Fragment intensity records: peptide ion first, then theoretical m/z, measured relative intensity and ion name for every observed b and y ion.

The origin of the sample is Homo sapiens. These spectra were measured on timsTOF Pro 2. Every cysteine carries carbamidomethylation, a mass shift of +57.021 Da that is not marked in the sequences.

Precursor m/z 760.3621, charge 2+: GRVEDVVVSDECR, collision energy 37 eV
-----
1306.594: 53 [y11]
1207.526: 71 [y10]
1185.575: 39 [b11]
1078.483: 62 [y9]
1056.532: 81 [b10]
963.456: 27 [y8]
854.473: 53 [b8]
765.320: 55 [y6]
755.405: 51 [b7]
656.336: 62 [b6]
557.268: 66 [b5]
464.192: 12 [y3]
442.241: 71 [b4]
335.150: 100 [y2]
-----

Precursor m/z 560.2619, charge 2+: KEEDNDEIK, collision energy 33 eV
-----
991.421: 81 [y8]
862.379: 92 [y7]
733.336: 49 [y6]
731.284: 100 [b6]
618.309: 62 [y5]
504.266: 55 [y4]
502.214: 69 [b4]
-----

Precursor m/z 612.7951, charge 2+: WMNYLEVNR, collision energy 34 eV
-----
1038.504: 31 [y8]
907.463: 100 [y7]
793.420: 22 [y6]
630.357: 28 [y5]
595.233: 11 [b4]
517.273: 79 [y4]
388.230: 40 [y3]
318.127: 45 [b2]
289.162: 42 [y2]
-----

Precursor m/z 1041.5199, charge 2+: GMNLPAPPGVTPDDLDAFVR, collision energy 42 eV
-----
1148.558: 66 [y10]
1047.510: 23 [y9]
1035.529: 86 [b11]
934.482: 24 [b10]
835.413: 78 [b9]
607.320: 10 [y5]
584.286: 100 [b6]
513.249: 43 [b5]
416.196: 38 [b4]
-----

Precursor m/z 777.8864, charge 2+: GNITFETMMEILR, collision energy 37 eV
-----
1270.617: 96 [y10]
1169.569: 27 [y9]
1154.486: 36 [b10]
1022.501: 71 [y8]
893.458: 79 [y7]
792.411: 70 [y6]
763.362: 8 [b7]
662.314: 67 [b6]
661.370: 47 [y5]
533.272: 36 [b5]
530.330: 62 [y4]
401.287: 14 [y3]
386.203: 22 [b4]
288.203: 100 [y2]
285.156: 69 [b3]
-----

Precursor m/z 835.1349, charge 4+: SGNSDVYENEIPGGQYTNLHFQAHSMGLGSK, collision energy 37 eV
-----
1122.055: 94 [y21(2+)]
1095.422: 48 [b10]
1065.513: 73 [y20(2+)]
1015.499: 27 [y10]
966.380: 62 [b9]
895.936: 59 [y16(2+)]
887.440: 60 [y9]
852.337: 53 [b8]
763.880: 95 [y14(2+)]
723.294: 52 [b7]
679.344: 66 [y7]
560.231: 100 [b6]
461.163: 59 [b5]
-----

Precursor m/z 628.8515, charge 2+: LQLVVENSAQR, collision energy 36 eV
-----
1143.612: 8 [y10]
1015.553: 74 [y9]
954.525: 18 [b9]
902.469: 67 [y8]
883.488: 32 [b8]
803.401: 100 [y7]
704.332: 43 [y6]
575.290: 65 [y5]
553.371: 92 [b5]
461.247: 69 [y4]
454.302: 17 [b4]
374.215: 54 [y3]
355.234: 38 [b3]
242.150: 58 [b2]
-----

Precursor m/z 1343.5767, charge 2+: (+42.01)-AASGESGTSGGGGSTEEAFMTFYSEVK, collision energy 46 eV
-----
1581.714: 22 [y13]
1535.609: 32 [b18]
1480.667: 21 [y12]
1464.572: 40 [b17]
1351.624: 9 [y11]
1335.530: 69 [b16]
1222.581: 21 [y10]
1151.544: 35 [y9]
1004.476: 47 [y8]
961.386: 35 [b12]
904.364: 14 [b11]
873.435: 44 [y7]
847.343: 33 [b10]
790.321: 15 [b9]
772.388: 43 [y6]
625.319: 89 [y5]
545.220: 13 [b6]
462.256: 54 [y4]
458.188: 17 [b5]
329.146: 42 [b4]
246.181: 100 [y2]
-----

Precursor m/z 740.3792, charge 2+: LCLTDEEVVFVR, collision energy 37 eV
-----
1206.636: 74 [y10]
1093.552: 42 [y9]
992.505: 80 [y8]
960.434: 49 [b8]
877.478: 8 [y7]
861.366: 17 [b7]
619.393: 45 [y5]
520.324: 44 [y4]
488.254: 23 [b4]
387.206: 41 [b3]
274.122: 100 [b2]
-----

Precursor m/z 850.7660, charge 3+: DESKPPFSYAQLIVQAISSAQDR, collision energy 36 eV
-----
1250.569: 20 [b11]
1187.638: 79 [y11]
1074.554: 31 [y10]
1051.473: 24 [b9]
975.485: 39 [y9]
887.954: 63 [b16(2+)]
852.436: 65 [b15(2+)]
847.427: 46 [y8]
788.406: 71 [b14(2+)]
776.390: 66 [y7]
738.872: 64 [b13(2+)]
682.330: 79 [b12(2+)]
663.306: 37 [y6]
650.865: 75 [y12(2+)]
625.788: 62 [b11(2+)]
576.274: 100 [y5]
557.257: 71 [b5]
489.242: 86 [y4]
460.204: 75 [b4]
418.204: 79 [y3]
401.193: 36 [b7(2+)]
-----

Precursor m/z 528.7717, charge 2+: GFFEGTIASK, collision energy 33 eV
-----
852.446: 57 [y8]
705.378: 100 [y7]
576.335: 48 [y6]
519.314: 80 [y5]
418.266: 77 [y4]
352.166: 89 [b3]
305.182: 93 [y3]
234.145: 90 [y2]
-----